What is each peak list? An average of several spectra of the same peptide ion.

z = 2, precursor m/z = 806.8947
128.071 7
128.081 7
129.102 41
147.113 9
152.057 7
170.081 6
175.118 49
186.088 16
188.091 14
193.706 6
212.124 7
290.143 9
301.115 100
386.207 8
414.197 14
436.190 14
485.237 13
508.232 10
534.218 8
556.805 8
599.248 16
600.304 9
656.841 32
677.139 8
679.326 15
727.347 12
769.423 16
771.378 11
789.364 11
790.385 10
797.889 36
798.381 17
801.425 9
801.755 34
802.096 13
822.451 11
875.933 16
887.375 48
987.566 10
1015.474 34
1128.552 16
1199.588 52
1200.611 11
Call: ANDIALKC[Carbamidomethyl]KYC[Carbamidomethyl]EK - secure
Calculated monoisotopic mass: 1611.7749 Da
Explained intensity: 64%
Bond coverage: 11 of 12
Residues the ladder does not order: C11-E12
Explained peaks: {"y1-H2O": 129.102, "y1": 147.113, "b2": 186.088, "b3": 301.115, "a4": 386.207, "b4": 414.197, "y3": 436.190, "b5": 485.237, "y7^2": 508.232, "y4": 599.248, "y9^2": 600.304, "y10^2": 656.841, "y5": 727.347, "y12^2": 771.378, "parent-H2O^2": 797.889, "parent-NH3^2": 798.381, "y6": 887.375, "y7": 1015.474, "y8": 1128.552, "y9": 1199.588, "y9+i": 1200.611}

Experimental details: organism=Escherichia coli. Fragment ions were generated by HCD.